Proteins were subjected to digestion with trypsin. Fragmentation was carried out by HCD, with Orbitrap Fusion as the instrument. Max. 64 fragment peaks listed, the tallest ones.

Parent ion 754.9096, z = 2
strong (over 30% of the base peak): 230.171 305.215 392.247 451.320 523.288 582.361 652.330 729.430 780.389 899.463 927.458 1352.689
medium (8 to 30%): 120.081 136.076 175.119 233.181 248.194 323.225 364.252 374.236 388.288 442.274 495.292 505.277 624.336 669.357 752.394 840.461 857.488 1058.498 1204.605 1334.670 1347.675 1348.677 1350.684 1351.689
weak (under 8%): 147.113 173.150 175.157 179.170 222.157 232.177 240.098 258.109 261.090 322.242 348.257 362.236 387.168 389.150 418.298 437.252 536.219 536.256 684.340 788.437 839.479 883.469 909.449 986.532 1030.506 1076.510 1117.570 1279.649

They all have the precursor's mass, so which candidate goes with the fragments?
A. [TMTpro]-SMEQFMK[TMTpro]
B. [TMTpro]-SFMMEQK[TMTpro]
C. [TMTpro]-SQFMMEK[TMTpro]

Option A: [TMTpro]-SMEQFMK[TMTpro].

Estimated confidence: high
Fragment annotation: 451.320 is y1; 780.389 is b4; 392.247 is b1; 652.330 is b3; 927.458 is b5; 582.361 is y2; 305.215 is cleaved tag; 523.288 is b2; 729.430 is y3; 899.463 is a5; 624.336 is a3; 752.394 is a4; 364.252 is a1; 1058.498 is b6; 495.292 is a2; 857.488 is y4; 120.081 is imm. F; 505.277 is b2-H2O; 840.461 is y4-NH3; 986.532 is y5; 389.150 is int MEQ; 1117.570 is y6; 240.098 is int EQ-H2O; 258.109 is int EQ; 1030.506 is a6; 261.090 is int ME; 536.219 is int MEQF; 909.449 is b5-H2O; 839.479 is y4-H2O